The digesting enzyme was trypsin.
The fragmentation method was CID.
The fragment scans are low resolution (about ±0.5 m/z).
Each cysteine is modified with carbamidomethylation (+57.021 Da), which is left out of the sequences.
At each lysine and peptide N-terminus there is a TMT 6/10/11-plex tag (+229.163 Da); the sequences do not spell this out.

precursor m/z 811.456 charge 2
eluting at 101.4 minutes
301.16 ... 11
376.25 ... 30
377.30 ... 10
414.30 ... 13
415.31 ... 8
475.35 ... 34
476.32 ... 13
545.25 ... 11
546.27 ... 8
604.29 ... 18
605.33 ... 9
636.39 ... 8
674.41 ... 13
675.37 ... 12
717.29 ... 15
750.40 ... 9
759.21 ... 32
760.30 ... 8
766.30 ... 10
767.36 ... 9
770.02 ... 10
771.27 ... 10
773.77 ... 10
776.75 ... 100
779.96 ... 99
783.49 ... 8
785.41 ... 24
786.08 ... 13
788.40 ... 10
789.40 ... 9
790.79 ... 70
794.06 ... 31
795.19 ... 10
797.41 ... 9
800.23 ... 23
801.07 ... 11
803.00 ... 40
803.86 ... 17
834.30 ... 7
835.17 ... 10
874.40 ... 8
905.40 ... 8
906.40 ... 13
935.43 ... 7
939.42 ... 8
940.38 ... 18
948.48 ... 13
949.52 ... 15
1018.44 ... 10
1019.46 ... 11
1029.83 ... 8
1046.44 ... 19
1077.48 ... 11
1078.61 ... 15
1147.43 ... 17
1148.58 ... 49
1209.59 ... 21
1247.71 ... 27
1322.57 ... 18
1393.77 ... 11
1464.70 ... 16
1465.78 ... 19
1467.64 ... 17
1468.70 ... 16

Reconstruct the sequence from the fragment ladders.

The 2+ precursor at m/z 811.456 corresponds to a neutral mass of 1620.897 Da.

Starting from water plus a proton (19.018), the y series reads from the C-terminus:
y1 376.25: +357.23 = K(+229.16)
y2 475.35: +99.10 = V
y3 604.29: +128.94 = E
y4 717.29: +113.00 = L/I
y5 788.40: +71.11 = A
y6 948.48: +160.08 = C(+57.02)
y7 1077.48: +129.00 = E
Step from the last y ion to MH+: 544.42 = perhaps E + W, after taking off the terminal +229.16 (order unknown)

Stepping through the b ions from the N-terminus, beginning from a proton (1.007):
b1 301.16: +300.15 = A with the terminal +229.16
b2 414.30: +113.14 = L/I
b3 545.25: +130.95 = M
b4 674.41: +129.16 = E
b5 834.30: +159.89 = C(+57.02)
b6 905.40: +71.10 = A
b7 1018.44: +113.04 = L/I
b8 1147.43: +128.99 = E
What is left from the last b ion to MH+ less water: 456.46 = perhaps K(+229.16) + V (order unknown)

ALMECALEVK matches; calculated mass 1620.898 Da. The mass differences alone cannot distinguish L from I.

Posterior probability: 99%
Labelled peaks: 475.35 (y2+); 376.25 (y1+); 604.29 (y3+); 1147.43 (b8+); 717.29 (y4+); 414.30 (b2+); 948.48 (y6+); 674.41 (b4+); 476.32 (y2+ iso1); 545.25 (b3+); 1077.48 (y7+); 301.16 (b1+); 377.30 (y1+ iso1); 1018.44 (b7+); 788.40 (y5+); 605.33 (y3+ iso1); 905.40 (b6+); 834.30 (b5+)